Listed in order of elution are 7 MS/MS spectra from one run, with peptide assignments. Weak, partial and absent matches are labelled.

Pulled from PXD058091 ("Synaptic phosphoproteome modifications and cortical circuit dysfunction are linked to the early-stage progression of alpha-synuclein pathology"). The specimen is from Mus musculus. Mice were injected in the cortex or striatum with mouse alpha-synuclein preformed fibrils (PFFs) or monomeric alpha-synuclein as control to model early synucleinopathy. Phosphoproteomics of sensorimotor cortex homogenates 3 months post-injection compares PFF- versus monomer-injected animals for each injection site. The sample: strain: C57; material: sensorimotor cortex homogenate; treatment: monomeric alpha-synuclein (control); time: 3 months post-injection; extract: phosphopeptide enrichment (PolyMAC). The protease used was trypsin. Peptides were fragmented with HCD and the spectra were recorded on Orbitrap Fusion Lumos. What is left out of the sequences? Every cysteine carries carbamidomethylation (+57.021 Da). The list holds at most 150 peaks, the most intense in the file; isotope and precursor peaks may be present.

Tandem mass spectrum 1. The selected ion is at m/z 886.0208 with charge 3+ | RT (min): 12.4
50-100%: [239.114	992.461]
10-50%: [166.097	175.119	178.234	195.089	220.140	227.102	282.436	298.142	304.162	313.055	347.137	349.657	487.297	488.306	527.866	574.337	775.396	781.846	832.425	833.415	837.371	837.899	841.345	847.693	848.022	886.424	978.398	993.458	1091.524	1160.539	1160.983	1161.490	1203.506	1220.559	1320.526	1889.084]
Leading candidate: HTPNTSDNEGS[Phospho]DTEVCGSNSPSKR (prob. 0.60); or HTPNTS[Phospho]DNEGSDTEVCGSNSPSKR (prob. 0.10); or HTPNTSDNEGSDT[Phospho]EVCGSNSPSKR (prob. 0.10); or HTPNT[Phospho]SDNEGSDTEVCGSNSPSKR (prob. 0.05)
The peaks do not settle the modification site.
From protein: PDZ domain-containing protein 8 (Pdzd8, B9EJ80)
Ions assigned (top candidate):
239.11	b2+
992.46	y9+
832.43	y8+
175.12	y1+
993.46	y9+ isotope
487.30	y4+
574.34	y5+
1091.52	y10+
1220.56	y11+
775.40	y7+
978.40	b9-H2O+
781.85	y15-H3PO4++

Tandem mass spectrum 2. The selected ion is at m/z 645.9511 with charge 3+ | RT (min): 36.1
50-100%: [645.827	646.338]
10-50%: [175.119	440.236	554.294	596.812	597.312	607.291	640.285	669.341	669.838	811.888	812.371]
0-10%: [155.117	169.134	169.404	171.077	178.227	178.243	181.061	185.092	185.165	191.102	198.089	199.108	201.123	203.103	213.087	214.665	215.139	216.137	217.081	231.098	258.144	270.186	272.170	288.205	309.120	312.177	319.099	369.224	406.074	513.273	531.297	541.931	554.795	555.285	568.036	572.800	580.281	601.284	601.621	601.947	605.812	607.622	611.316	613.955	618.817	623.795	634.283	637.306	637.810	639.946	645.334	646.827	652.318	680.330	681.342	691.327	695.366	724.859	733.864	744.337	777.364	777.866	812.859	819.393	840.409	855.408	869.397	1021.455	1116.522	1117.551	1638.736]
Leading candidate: QSS[Phospho]SETELRWPDHQR (prob. 0.65); or QSSS[Phospho]ETELRWPDHQR (prob. 0.25); or QS[Phospho]SSETELRWPDHQR (prob. 0.05)
The peaks do not settle the modification site.
From protein: cAMP-regulated phosphoprotein 21 (Arpp21, Q9DCB4)
Ions assigned (top candidate):
669.34	y10++
175.12	y1+
440.24	y3+
554.29	y8++
669.84	y10++ isotope
640.29	precursor-H2O+++ isotope
811.89	y13-H3PO4++
733.86	y11++
652.32	y5+
554.80	y8++ isotope
618.82	y9++
724.86	y11-H2O++
855.41	y14-H3PO4++
639.95	precursor-H2O+++
198.09	b2-H2O+

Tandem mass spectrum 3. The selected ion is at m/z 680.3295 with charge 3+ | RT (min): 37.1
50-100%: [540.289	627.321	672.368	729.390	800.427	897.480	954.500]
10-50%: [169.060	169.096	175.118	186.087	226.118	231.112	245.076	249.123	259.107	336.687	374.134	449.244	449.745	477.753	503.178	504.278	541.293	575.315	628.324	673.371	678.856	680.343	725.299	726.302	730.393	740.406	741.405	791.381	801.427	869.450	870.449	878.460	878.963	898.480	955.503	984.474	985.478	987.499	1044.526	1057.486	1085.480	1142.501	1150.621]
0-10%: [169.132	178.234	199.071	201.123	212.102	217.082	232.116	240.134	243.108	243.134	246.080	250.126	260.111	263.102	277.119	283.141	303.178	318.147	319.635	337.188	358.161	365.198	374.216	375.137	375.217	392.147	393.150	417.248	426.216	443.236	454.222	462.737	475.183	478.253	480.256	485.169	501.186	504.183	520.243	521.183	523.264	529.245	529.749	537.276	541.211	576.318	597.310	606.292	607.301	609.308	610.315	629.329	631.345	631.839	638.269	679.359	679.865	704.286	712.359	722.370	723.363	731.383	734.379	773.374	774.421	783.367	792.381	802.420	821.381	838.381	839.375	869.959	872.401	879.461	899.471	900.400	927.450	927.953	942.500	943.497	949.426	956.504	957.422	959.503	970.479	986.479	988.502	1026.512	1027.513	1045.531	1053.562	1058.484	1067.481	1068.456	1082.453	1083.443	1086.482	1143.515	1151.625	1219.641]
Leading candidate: GQGTLQHS[Phospho]PVGPAGPASIER (prob. 0.95)
Mods: phosphorylation on S8 | Intensity explained: 52% | From protein: BetaCstF-64 variant 3 (Cstf2, B3V097)
Ions assigned:
729.39	y7+
954.50	y10+
672.37	y6+
800.43	y8+
897.48	y9+
955.50	y10+ isotope
730.39	y7+ isotope
449.24	y9++
175.12	y1+
898.48	y9+ isotope
186.09	b2+
801.43	y8+ isotope
1150.62	y12+
878.46	y18-H3PO4++
673.37	y6+ isotope
791.38	b8-H3PO4+
504.28	y4+
1085.48	b10+
226.12	int. GPA
477.75	y10++
169.06	b2-NH3+
336.69	y6++
575.32	y5+
987.50	b10-H3PO4+
878.96	y18-H3PO4++ isotope
449.75	y9++ isotope
1044.53	b11-H3PO4+
1142.50	b11+
169.10	int. PA
1057.49	a10+
1151.63	y12+ isotope
283.14	int. GPAG
879.46	y18-H3PO4++ 2nd isotope
988.50	b10-H3PO4+ isotope
927.95	y18++ isotope
1219.64	y13-H3PO4+
1086.48	b10+ isotope
927.45	y18++
1053.56	y11+
478.25	y10++ isotope
576.32	y5+ isotope
712.36	y7-NH3+
480.26	int. TLQH
1045.53	b11-H3PO4+ isotope
792.38	b8-H3PO4+ isotope
417.25	y3+
337.19	y6++ isotope
956.50	y10+ 2nd isotope
1068.46	b10-NH3+
365.20	y7++
243.11	b3+
501.19	int. HS[Phospho]PV
1058.48	a10+ isotope
243.13	int. IE
783.37	y15-NH3++
201.12	int. SI

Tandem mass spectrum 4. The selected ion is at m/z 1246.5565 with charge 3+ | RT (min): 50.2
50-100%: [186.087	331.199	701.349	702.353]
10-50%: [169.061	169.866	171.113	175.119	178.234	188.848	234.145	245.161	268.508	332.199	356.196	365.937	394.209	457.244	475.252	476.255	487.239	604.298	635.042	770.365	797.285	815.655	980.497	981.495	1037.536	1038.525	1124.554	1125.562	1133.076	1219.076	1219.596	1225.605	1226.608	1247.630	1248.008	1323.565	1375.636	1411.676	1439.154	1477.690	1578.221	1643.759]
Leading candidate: GLGQMTTNADTDGDSYKDKTESVTSGPLS[Phospho]PEGSPSK (prob. 0.90)
Mods: phosphorylation on S29 | Intensity explained: 58% | From protein: Beta-adducin (Add2, Q9QYB8)
Ions assigned:
701.35	y7+
331.20	y3+
186.09	int. GQ
702.35	y7+ isotope
171.11	b2+
475.25	y5+
1226.61	y13-H3PO4+ isotope
1125.56	y12-H3PO4+ isotope
770.37	y8-H3PO4+
1225.61	y13-H3PO4+
1037.54	y11-H3PO4+
1124.55	y12-H3PO4+
980.50	y10-H3PO4+
356.20	b4+
981.50	y10-H3PO4+ isotope
234.15	y2+
1323.57	y13+
457.24	y5-H2O+
476.26	y5+ isotope
487.24	b5+
604.30	y6+

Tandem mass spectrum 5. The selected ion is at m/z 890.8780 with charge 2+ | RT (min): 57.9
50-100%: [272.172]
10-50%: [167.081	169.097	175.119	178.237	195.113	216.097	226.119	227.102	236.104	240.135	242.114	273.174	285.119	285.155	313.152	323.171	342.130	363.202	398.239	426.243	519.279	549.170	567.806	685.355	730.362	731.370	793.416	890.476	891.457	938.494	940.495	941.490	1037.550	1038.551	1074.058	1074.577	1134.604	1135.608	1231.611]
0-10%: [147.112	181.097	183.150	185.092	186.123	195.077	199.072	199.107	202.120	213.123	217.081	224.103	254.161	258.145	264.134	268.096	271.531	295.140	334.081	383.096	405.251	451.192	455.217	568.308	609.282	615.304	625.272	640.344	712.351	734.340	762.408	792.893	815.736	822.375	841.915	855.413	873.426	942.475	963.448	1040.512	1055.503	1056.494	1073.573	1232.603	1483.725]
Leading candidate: SQS[Phospho]PS[Phospho]PPPLPEDLEK (prob. 0.99)
Mods: phosphorylation on S3 and phosphorylation on S5 | Intensity explained: 34% | From protein: Apoptotic chromatin condensation inducer in the nucleus (Acin1, Q9JIX8)
Ions assigned:
1134.60	y10+
730.36	y6+
1037.55	y9+
567.81	y10++
1135.61	y10+ isotope
940.50	y8+
1038.55	y9+ isotope
216.10	b2+
549.17	b5-H3PO4+
342.13	int. PED
285.12	b3-H3PO4+
731.37	y6+ isotope
519.28	y9++
941.49	y8+ isotope
147.11	y1+
199.07	b2-NH3+
258.15	y2-H2O+
712.35	y6-H2O+
383.10	b3+
455.22	int. LPED
734.34	y13-H3PO4++
405.25	int. PPPL
568.31	y10++ isotope
615.30	y5-H2O+

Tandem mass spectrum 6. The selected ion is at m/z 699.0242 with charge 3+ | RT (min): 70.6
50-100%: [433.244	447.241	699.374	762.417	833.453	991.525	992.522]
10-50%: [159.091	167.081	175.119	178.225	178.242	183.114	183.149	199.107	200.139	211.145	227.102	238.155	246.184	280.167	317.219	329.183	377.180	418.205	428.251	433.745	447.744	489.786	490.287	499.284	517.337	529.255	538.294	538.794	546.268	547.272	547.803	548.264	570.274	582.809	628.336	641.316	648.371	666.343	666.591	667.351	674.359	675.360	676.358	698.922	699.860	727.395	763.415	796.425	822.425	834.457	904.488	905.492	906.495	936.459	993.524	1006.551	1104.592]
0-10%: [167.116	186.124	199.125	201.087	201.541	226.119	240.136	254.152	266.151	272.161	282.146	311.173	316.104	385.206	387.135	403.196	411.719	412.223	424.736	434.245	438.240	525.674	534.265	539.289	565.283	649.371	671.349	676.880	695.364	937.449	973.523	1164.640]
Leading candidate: AKEVAEVS[Phospho]PLSAANMSIAVK (prob. 0.99)
Mods: phosphorylation on S8 | Intensity explained: 49% | From protein: Voltage-dependent P/Q-type calcium channel subunit alpha-1A (Cacna1a, P97445)
Ions assigned:
991.53	y10+
833.45	y8+
762.42	y7+
992.52	y10+ isotope
447.24	b9-H3PO4++
904.49	y9+
317.22	y3+
447.74	b9-H3PO4++ isotope
796.43	b8-H3PO4+
905.49	y9+ isotope
200.14	b2+
517.34	y5+
428.25	b4+
834.46	y8+ isotope
763.42	y7+ isotope
648.37	y6+
1006.55	b10-H3PO4+
499.28	b5+
727.40	b7+
993.52	y10+ 2nd isotope
628.34	b6+
329.18	b3+
183.15	int. PL-CO
246.18	y2+
183.11	b2-NH3+
906.50	y9+ 2nd isotope
1104.59	y11+
211.15	int. PL
582.81	b12-H3PO4++
1164.64	b12-H3PO4+
973.52	y10-H2O+
201.09	int. AE
649.37	y6+ isotope
272.16	int. LSA
311.17	b3-H2O+
254.15	int. LSA-H2O

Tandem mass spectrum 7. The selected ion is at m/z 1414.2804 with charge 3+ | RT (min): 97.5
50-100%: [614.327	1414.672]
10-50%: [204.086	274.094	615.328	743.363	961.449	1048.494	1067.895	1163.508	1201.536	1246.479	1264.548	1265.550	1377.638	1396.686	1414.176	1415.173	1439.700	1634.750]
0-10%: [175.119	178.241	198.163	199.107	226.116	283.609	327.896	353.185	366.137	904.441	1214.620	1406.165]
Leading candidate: DVAGAS[Phospho]WGNVSGEEEEEEDGPAVLVEQLTDSAM[Oxidation]EPTGPSR (prob. 0.40); or DVAGASWGNVS[Phospho]GEEEEEEDGPAVLVEQLTDSAM[Oxidation]EPTGPSR (prob. 0.20)
The peaks do not settle the modification site.
Ions assigned (top candidate):
614.33	y6+
1264.55	y12+
743.36	y7+
615.33	y6+ isotope
1265.55	y12+ isotope
1634.75	y15+
1377.64	y13+
961.45	y9+
1163.51	y11+
1048.49	y10+
353.19	int. PTGP
175.12	y1+
199.11	int. PT